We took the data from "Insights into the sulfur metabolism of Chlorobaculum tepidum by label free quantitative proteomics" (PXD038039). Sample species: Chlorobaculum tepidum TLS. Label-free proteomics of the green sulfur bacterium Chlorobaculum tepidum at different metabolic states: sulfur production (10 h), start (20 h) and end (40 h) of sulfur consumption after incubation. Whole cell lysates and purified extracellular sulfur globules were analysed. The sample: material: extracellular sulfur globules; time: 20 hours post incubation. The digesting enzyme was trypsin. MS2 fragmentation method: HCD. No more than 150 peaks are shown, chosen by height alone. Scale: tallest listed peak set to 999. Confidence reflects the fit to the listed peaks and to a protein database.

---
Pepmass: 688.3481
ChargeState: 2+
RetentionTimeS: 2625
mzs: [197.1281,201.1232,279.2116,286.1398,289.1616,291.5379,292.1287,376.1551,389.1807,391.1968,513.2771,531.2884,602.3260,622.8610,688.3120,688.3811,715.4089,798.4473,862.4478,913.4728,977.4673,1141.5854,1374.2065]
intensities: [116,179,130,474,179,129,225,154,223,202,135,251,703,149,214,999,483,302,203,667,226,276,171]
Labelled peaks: 289.1616 y2; 531.2884 y4; 602.3260 y5; 715.4089 y6; 862.4478 y7; 977.4673 y8; 286.1398 b3; 513.2771 y4-H2O; 798.4473 y7-CH4SO; 913.4728 y8-CH4SO; 1141.5854 y10-CH4SO; 376.1551 internal LDM[Oxidation]
Match: GLDLDM[Oxidation]LAEINR
Confidence: 0.99
Modified residues: oxidation on M6 | Molecular formula: C57H98N16O21S | Theoretical neutral mass: 1374.6813 Da | Explained intensity: 60% | Cleavages seen: 7 of 11 | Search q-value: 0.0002 | Protein match: Thymidylate kinase (tmk, Q8KCU7) | Position in protein: 106-117 | Taxon: Chlorobaculum tepidum | Order taken from the database: G1-D3, E9-I10, N11-R12